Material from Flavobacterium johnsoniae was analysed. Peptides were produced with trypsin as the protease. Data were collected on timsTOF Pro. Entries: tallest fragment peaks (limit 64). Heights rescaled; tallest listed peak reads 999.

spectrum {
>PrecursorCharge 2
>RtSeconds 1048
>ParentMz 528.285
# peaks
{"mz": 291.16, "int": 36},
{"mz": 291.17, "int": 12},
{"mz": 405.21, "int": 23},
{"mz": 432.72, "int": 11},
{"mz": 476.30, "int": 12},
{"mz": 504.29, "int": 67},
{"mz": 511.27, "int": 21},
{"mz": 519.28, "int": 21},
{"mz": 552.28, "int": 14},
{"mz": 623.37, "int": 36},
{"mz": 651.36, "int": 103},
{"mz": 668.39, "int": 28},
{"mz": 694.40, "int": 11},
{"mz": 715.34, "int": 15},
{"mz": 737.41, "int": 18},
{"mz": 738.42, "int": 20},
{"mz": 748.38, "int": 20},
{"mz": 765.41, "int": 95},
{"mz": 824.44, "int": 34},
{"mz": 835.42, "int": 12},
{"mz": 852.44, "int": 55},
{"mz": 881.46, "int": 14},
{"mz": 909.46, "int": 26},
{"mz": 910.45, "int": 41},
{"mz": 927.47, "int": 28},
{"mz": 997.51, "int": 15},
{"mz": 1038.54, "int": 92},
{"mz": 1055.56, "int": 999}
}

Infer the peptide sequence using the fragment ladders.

The precursor, m/z 528.285 with charge state 2+, has neutral mass 1054.555 Da.

The y series is read from the C-terminus and starts from water plus a proton (19.018):
y ion 291.16: +272.14 = a gap of unknown composition
y ion 405.21: +114.05 = N
y ion 552.28: +147.07 = F
y ion 715.34: +163.06 = Y
What remains between the final y ion and the whole peptide (MH+)? 340.22 = a gap of unknown composition

b series (read from the N-terminus; start 1.007, a proton):
b ion 504.29: +503.28 = a gap of unknown composition
b ion 651.36: +147.07 = F
b ion 765.41: +114.05 = N
b ion 852.44: +87.03 = S
b ion 909.46: +57.02 = G
Subtract the last b ion from the whole peptide (MH+, less water): 128.09 = K

These singly charged ions give only part of the sequence: (340.22 Da)YFNSGK.

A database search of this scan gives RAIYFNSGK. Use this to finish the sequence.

Gap 340.22 -> RAI (340.222)
The peptide's calculated mass is 1054.556 Da.

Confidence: 0.99
Peak assignments: 291.16 (y3) | 405.21 (y4) | 552.28 (y5) | 715.34 (y6) | 504.29 (b4) | 651.36 (b5) | 765.41 (b6) | 852.44 (b7) | 909.46 (b8) | 748.38 (b6-NH3) | 835.42 (b7-NH3) | 476.30 (a4) | 623.37 (a5) | 737.41 (a6) | 824.44 (a7) | 881.46 (a8) | 519.28 (prec-H2O^2+) | 1055.56 (prec)